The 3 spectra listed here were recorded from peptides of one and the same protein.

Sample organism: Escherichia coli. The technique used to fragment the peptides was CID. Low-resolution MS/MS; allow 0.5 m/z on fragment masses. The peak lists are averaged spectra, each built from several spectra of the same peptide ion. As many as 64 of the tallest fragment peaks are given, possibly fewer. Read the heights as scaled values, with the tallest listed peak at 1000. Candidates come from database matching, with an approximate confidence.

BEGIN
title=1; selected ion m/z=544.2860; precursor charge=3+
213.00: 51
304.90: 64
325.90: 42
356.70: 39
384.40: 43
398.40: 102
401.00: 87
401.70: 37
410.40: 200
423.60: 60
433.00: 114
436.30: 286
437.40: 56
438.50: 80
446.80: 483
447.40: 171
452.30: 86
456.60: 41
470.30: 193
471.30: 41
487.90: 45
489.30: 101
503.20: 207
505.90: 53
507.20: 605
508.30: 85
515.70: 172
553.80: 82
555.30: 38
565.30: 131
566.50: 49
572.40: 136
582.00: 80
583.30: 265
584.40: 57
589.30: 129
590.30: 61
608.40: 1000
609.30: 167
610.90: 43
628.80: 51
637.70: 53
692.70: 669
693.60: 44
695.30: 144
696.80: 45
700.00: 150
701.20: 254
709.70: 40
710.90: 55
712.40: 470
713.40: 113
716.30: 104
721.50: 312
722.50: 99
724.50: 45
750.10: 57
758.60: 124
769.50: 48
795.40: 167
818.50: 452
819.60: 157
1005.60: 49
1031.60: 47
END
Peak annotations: 213.00 -> b2, 304.90 -> y5^2, 356.70 -> b7^2, 398.40 -> b8-H2O^2, 401.00 -> y7-H2O^2, 436.30 -> y3, 437.40 -> y3 iso1, 446.80 -> b9-H2O^2, 452.30 -> b5-H2O, 470.30 -> b5, 471.30 -> b5 iso1, 489.30 -> y4-H2O, 507.20 -> y4, 508.30 -> y4 iso1, 553.80 -> b11-H2O^2, 565.30 -> b6-H2O, 572.40 -> y10-H2O^2, 583.30 -> b6, 584.40 -> b6 iso1, 608.40 -> y5, 609.30 -> y5 iso1, 712.40 -> b7, 713.40 -> b7 iso1, 721.50 -> y6, 722.50 -> y6 iso1, 758.60 -> y14-H2O^2, 795.40 -> b8-H2O, 818.50 -> y7, 819.60 -> y7 iso1, 1005.60 -> b10-H2O, 1031.60 -> y9-NH3
Sequence: PDGSIIETPITANFR [very high]

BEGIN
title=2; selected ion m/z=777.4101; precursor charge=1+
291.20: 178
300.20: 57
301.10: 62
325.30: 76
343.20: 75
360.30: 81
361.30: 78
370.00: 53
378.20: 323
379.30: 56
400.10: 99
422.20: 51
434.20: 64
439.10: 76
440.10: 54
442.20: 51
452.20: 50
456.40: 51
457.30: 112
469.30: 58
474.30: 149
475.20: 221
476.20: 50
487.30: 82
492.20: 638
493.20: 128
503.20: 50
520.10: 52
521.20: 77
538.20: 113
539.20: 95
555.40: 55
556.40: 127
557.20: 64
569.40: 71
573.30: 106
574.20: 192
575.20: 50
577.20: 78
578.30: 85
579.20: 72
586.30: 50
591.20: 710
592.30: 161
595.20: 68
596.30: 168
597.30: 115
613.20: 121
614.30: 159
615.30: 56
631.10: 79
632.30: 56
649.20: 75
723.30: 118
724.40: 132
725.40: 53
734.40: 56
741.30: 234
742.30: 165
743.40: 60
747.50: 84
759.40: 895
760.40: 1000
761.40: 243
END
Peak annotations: 291.20 -> y3, 378.20 -> y4, 379.30 -> y4 iso1, 400.10 -> b4, 487.30 -> b5, 492.20 -> y5, 493.20 -> y5 iso1, 573.30 -> y6-H2O, 574.20 -> b6, 575.20 -> b6 iso1, 591.20 -> y6, 592.30 -> y6 iso1, 613.20 -> b7-H2O, 759.40 -> precursor-H2O, 760.40 -> precursor-NH3
Sequence: SVVNSSGK [very high]

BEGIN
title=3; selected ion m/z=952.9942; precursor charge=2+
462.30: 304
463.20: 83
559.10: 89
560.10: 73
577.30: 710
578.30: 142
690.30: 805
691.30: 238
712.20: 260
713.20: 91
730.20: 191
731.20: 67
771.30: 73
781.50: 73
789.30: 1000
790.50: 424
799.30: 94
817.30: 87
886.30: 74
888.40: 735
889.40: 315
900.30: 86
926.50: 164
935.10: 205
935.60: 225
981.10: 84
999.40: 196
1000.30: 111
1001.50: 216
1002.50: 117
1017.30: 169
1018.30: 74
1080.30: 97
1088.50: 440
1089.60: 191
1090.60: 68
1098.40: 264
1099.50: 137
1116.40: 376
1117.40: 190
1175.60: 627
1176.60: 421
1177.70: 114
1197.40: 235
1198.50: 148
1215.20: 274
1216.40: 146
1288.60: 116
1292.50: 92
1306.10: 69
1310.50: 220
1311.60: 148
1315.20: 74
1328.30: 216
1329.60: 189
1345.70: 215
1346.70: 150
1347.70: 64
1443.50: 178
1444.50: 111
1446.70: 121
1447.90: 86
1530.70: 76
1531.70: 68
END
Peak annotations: 462.30 -> y4, 463.20 -> y4 iso1, 577.30 -> y5, 578.30 -> y5 iso1, 690.30 -> y6, 691.30 -> y6 iso1, 712.20 -> b7-H2O, 713.20 -> b7-H2O iso1, 730.20 -> b7, 731.20 -> b7 iso1, 771.30 -> y7-H2O, 789.30 -> y7, 799.30 -> b8-H2O, 817.30 -> b8, 886.30 -> b9-H2O, 888.40 -> y8, 889.40 -> y8 iso1, 999.40 -> b10-H2O, 1000.30 -> b10-H2O iso1, 1001.50 -> y9, 1002.50 -> y9 iso1, 1017.30 -> b10, 1018.30 -> b10 iso1, 1088.50 -> y10, 1089.60 -> y10 iso1, 1098.40 -> b11-H2O, 1099.50 -> b11-H2O iso1, 1116.40 -> b11, 1117.40 -> b11 iso1, 1175.60 -> y11, 1176.60 -> y11 iso1, 1288.60 -> y12, 1345.70 -> y13, 1346.70 -> y13 iso1, 1446.70 -> y14, 1530.70 -> b15, 1531.70 -> b15 iso1
Sequence: TDELTGLSSLVVLDSAER [very high]

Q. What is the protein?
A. DNA-directed RNA polymerase subunit beta' (rpoC, P0A8T7).

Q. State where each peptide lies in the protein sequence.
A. PDGSIIETPITANFR (750-764), SVVNSSGK (965-972), TDELTGLSSLVVLDSAER (1050-1067).

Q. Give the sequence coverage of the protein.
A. 41 of 1407 residues (3%).